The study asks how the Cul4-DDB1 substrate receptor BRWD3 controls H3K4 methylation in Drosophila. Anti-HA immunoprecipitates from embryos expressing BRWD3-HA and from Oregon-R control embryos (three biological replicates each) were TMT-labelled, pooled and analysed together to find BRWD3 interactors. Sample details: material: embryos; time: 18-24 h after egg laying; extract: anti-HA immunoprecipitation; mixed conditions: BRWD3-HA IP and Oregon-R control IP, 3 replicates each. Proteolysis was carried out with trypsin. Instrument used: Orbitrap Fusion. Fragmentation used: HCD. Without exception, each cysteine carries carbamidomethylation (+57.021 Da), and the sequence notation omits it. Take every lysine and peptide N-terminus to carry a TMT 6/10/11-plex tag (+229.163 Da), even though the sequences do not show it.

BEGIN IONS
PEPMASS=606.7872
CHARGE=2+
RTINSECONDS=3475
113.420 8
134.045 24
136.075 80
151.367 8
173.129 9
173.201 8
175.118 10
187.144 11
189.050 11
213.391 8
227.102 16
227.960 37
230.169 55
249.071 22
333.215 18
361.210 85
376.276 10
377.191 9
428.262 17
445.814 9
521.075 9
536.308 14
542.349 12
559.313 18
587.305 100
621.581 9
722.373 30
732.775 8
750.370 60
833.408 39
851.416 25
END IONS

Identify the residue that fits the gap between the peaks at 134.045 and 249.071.
Gap: 115.026 | Match: aspartate (D) | Residue mass: 115.027

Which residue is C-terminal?
D, aspartate.

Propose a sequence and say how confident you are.
MPEYTIDD
Confidence in the match: 99%

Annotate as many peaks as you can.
[(134.045, "y1"), (136.075, "immonium Y"), (227.102, "int. PE"), (230.169, "intact tag"), (249.071, "y2"), (333.215, "a1"), (361.210, "b1"), (559.313, "a3"), (587.305, "b3"), (722.373, "a4"), (750.370, "b4"), (833.408, "b5-H2O"), (851.416, "b5")]